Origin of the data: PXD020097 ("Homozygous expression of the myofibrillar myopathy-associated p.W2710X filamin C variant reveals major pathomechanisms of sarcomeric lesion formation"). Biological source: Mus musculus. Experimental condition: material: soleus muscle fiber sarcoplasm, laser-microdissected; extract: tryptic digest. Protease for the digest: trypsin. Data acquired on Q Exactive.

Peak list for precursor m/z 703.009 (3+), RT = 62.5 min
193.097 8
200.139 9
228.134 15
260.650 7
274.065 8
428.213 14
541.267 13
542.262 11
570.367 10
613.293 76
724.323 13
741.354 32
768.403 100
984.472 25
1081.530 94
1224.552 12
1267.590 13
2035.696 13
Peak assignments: 768.403 (y(6)), 984.472 (y(8)), 1081.530 (y(9)), 541.267 (y(9)(2+)), 1267.590 (y(11)), 228.134 (b(2)), 428.213 (b(4)), 613.293 (b(6)), 741.354 (b(8)), 724.323 (b(8)-17), 200.139 (a(2))
Proposed sequence: [Carbamidomethyl]-VAAENAAGVGEPSEPSVFYR
Est. probability: 0.40
Other candidates: other (0.60)